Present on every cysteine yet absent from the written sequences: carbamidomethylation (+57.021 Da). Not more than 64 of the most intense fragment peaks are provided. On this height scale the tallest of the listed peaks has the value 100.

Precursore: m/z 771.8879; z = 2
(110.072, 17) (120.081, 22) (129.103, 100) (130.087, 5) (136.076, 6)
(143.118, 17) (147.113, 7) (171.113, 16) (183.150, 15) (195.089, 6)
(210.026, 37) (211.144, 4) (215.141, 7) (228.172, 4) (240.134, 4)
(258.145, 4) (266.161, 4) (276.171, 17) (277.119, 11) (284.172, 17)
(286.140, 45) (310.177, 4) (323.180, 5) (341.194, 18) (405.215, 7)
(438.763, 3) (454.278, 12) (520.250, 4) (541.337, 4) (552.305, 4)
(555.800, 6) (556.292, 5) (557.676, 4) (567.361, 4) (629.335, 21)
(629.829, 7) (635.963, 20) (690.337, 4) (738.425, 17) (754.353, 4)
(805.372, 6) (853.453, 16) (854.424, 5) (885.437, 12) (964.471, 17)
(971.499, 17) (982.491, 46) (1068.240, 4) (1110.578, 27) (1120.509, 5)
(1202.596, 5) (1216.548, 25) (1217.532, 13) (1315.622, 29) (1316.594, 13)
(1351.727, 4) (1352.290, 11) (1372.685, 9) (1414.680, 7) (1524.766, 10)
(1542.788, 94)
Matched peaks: y1 at 147.113 | y2 at 310.177 | y4 at 552.305 | y7 at 885.437 | y10 at 1216.548 | y11 at 1315.622 | y12 at 1414.680 | b2 at 228.172 | b10 at 1120.509 | y1-H2O at 129.103 | y1-NH3 at 130.087 | b2-NH3 at 211.144 | Imm-F at 120.081 | Imm-Y at 136.076
Likeliest peptide: KVVSEDGFEELYK [near certain]
Modified residues: none | Molecular formula: C70H107N15O24 | Explained intensity: 26% | Precursor neutral mass: 1541.761 Da

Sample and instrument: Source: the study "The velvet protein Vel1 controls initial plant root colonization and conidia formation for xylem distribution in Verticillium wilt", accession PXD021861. Sample species: Verticillium dahliae JR2. The digesting enzyme was trypsin. MS/MS acquired on Q Exactive HF. Note that fragments of known charge are reported as if singly charged.